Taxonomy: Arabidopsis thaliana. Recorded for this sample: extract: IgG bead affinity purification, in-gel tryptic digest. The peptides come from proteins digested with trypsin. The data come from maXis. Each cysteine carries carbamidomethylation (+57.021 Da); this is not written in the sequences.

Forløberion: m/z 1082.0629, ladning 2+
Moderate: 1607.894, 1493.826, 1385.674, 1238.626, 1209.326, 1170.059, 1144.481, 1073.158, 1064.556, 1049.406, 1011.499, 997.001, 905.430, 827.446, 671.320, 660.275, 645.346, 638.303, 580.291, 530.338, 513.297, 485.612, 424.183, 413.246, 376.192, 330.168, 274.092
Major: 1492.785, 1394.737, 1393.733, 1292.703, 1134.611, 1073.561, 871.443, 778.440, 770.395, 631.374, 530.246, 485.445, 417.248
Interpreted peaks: y3 at 417.248, y4 at 530.338, y5 at 631.374, y6 at 778.440, y9 at 1134.611, y11 at 1292.703, y12 at 1393.733, y13 at 1492.785, y17^2+ at 997.001, b6 at 671.320, b7 at 770.395, b8 at 871.443, b13 at 1385.674, y4-NH3 at 513.297, b10-H2O at 1011.499, parent-NH3^2+ at 1073.561, y12 13C at 1394.737
Match: GLEEEIVTSANEIFTLLER (99%)
Explained intensity: 56%
Observed mass: 2162.111 Da
Stretches of unproven order: G1-L2, E3-I6, S9-A10, N11-I13, L17-R19